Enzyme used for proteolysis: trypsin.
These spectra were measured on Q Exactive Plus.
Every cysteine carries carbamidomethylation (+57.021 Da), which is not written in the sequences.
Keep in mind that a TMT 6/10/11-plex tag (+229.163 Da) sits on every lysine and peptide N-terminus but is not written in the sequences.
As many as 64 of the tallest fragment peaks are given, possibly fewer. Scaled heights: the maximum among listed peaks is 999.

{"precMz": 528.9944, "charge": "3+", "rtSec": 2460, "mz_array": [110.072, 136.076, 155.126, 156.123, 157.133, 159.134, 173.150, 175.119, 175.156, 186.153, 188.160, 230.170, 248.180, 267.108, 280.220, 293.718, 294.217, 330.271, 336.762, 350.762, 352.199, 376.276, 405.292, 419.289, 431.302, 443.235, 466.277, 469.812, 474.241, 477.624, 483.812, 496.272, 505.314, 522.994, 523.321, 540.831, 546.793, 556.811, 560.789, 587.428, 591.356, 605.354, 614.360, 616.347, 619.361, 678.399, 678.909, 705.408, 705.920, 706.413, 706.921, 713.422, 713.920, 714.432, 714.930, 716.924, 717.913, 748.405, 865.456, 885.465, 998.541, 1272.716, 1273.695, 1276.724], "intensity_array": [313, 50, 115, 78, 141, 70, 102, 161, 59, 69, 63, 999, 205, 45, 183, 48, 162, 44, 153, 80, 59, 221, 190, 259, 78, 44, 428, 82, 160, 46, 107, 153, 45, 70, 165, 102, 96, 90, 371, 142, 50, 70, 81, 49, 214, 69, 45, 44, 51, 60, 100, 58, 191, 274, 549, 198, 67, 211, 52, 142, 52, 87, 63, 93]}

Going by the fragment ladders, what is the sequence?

The precursor at m/z 528.9944, charge 3+, has a neutral mass of 1583.961 Da.

y ions read from the C-terminal end; the starting point is water plus a proton (19.018):
y1 376.276: +357.258 = K(+229.16)
y2 505.314: +129.038 = E
y3 619.361: +114.047 = N
y4 748.405: +129.044 = E
y5 885.465: +137.060 = H
y6 998.541: +113.076 = L/I
Whole peptide (MH+) minus the last y ion: 586.43 = K(+229.16) with the terminal +229.16

The match is the peptide KIHENEK. Its calculated mass is 1583.960 Da. The ladders do not distinguish L from I.

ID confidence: very high
Labelled peaks:
376.276 → y1
505.314 → y2
619.361 → y3
748.405 → y4
885.465 → y5
443.235 → y5^2+
998.541 → y6
587.428 → b1
294.217 → b1^2+
350.762 → b2^2+
419.289 → b3^2+
483.812 → b4^2+
540.831 → b5^2+
605.354 → b6^2+
522.994 → prec-H2O^3+
523.321 → prec-NH3^3+
110.072 → imm(H)
230.170 → whole tag